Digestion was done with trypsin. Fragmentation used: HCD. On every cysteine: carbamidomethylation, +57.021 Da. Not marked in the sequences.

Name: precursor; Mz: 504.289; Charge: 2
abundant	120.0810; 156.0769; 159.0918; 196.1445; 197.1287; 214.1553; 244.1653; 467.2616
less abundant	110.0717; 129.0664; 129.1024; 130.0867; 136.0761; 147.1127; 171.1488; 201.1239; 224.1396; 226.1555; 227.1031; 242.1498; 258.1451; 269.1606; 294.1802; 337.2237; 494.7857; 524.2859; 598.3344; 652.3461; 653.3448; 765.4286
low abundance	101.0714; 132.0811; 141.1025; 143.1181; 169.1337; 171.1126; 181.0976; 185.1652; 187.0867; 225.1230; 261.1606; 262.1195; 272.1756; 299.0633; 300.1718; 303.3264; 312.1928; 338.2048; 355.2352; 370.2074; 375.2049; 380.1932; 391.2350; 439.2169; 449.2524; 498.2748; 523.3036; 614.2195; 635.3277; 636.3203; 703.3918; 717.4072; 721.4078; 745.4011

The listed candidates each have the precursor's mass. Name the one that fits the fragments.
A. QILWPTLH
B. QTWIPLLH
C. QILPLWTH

Answer: A
The b and y ions that match come to 7 for A, 2 for B and 4 for C.

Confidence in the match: confident
Matched peaks: a(1) = 101.0714, immonium H = 110.0717, y(1) = 156.0769, immonium W = 159.0918, a(2) = 214.1553, b(2)-18 = 224.1396, b(2)-17 = 225.1230, b(2) = 242.1498, y(2) = 269.1606, LW-28 internal = 272.1756, PTL-18 internal = 294.1802, LW internal = 300.1718, PTL internal = 312.1928, b(3)-18 = 337.2237, b(3)-17 = 338.2048, b(3) = 355.2352, y(3) = 370.2074, y(4)-18 = 449.2524, y(4) = 467.2616, LWPT internal = 498.2748, b(4)-18 = 523.3036, b(4)-17 = 524.2859, y(5)-18 = 635.3277, y(5) = 653.3448, b(6)-18 = 721.4078